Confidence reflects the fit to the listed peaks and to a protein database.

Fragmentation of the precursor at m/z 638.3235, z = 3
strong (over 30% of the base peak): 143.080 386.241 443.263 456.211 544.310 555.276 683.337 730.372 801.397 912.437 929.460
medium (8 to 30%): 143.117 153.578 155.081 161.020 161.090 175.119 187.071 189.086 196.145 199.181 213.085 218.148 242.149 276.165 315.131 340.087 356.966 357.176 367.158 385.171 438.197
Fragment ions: 143.08 [internal AA]; 155.08 [internal PG]; 161.09 [a2]; 187.07 [internal GE]; 189.09 [b2]; 218.15 [y2]; 242.15 [internal QI]; 357.18 [y8-NH3²⁺]; 385.17 [internal PGTE]; 386.24 [y4]; 443.26 [y5]; 544.31 [y6]; 555.28 [internal PGTEAV]; 730.37 [y8]; 801.40 [y9]; 912.44 [y10-NH3]; 929.46 [y10]
Sequence: STPGTEAVQIQAGETGPAAK
Est. probability: 90%
Molecular formula: C80H133N23O31; Measured neutral mass: 1911.949 Da

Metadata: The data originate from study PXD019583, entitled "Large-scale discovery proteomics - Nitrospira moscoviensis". Sample organism: Nitrospira moscoviensis. Experimental condition: run type: fraction series; strain: M-1; genome: NZ_CP011801.1; material: cells; medium: NOB mineral salts medium with nitrite; setting: membrane bioreactor, steady state; extract: soluble protein fraction, high pH reversed-phase fractionated; fraction: high pH fraction 2. Peptides were generated by digestion with trypsin. Spectra were acquired on Q Exactive.